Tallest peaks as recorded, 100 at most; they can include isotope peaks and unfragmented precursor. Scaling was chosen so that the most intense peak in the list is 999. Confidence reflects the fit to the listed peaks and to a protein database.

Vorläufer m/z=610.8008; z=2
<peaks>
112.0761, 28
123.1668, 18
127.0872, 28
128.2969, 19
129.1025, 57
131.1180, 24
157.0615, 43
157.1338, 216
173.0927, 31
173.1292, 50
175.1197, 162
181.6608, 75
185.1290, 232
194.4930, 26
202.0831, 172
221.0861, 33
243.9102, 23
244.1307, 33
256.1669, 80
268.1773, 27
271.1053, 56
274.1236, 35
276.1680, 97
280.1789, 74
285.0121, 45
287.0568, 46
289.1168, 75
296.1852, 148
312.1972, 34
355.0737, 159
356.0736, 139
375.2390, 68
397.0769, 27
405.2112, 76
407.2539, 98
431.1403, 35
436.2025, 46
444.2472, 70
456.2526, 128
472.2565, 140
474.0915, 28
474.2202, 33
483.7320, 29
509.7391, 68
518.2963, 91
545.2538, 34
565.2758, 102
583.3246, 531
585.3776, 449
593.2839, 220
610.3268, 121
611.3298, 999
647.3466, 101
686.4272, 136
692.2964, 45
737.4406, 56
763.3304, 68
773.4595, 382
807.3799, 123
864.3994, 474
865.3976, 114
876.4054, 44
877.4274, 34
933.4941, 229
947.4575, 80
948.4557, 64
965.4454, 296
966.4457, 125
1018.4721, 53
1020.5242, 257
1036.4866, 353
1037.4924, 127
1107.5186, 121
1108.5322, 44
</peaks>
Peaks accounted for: y1 175.1197; y2 276.1680; y3 405.2112; y4 518.2963; y5 647.3466; y6 807.3799; y7 864.3994; y8 965.4454; y9 1036.4866; y10 1107.5186; b2 185.1290; b3 256.1669; y8-H2O²⁺ 474.2202; y9-H2O 1018.4721; y9-H2O²⁺ 509.7391; y10-H2O²⁺ 545.2538; a2 157.1338; internal AAT 244.1307; y7+i 865.3976; y8+i 966.4457; y9+i 1037.4924
First choice: LAATGC[Carbamidomethyl]EIETR
Probability: 0.99
Mods: carbamidomethylation on C6 | Chemical formula: C49H85N15O19S | Precursor error: +0.3 ppm | Intensity explained: 33% | Backbone bonds with an ion: 10 of 10 | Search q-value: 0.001 | Protein match: D-amino-acid oxidase (dao, P9WP27) | Species: Mycobacterium tuberculosis | Precursor neutral mass: 1219.587 Da | Residues whose order the peaks leave open: none

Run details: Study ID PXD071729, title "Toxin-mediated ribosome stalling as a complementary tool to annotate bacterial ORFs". Sample source (organism): Mycobacterium tuberculosis H37Rv. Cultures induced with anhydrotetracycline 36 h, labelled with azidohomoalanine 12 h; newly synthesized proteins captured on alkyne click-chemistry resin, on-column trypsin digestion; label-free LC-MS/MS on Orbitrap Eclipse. The digesting enzyme was trypsin. Instrument of acquisition: Orbitrap Eclipse.